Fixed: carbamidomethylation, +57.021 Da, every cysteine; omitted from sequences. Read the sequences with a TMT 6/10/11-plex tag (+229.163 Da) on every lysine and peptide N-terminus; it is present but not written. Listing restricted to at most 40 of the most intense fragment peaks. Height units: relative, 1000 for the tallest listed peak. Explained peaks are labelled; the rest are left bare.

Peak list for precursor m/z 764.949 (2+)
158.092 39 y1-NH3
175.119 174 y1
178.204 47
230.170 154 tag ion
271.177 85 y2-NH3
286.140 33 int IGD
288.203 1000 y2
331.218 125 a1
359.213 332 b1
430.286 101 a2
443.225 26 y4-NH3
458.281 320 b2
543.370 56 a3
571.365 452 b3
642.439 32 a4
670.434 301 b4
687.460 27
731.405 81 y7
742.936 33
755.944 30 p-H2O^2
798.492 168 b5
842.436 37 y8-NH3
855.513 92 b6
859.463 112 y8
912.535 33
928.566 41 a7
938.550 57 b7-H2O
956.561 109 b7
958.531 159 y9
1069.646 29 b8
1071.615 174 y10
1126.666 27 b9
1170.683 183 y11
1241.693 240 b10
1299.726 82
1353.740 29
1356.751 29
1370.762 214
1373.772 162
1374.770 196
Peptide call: EVLVQGTIGDLR (0.99)
Backbone bonds with an ion: 11 of 11
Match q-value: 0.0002
Order not shown by the fragments: none

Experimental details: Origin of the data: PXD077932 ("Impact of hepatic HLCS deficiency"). The sample derives from Mus musculus. Recorded for this sample: run type: fraction series; material: liver; genotype: Hlcs floxed; time: 24 h fasted; tmt mix: eGFP-injected control and iCre-injected Hlcs liver knockout; fraction: 2. The peptides result from digestion with trypsin. The peptide ions were fragmented by HCD; the mass spectrometer was Orbitrap Fusion Lumos.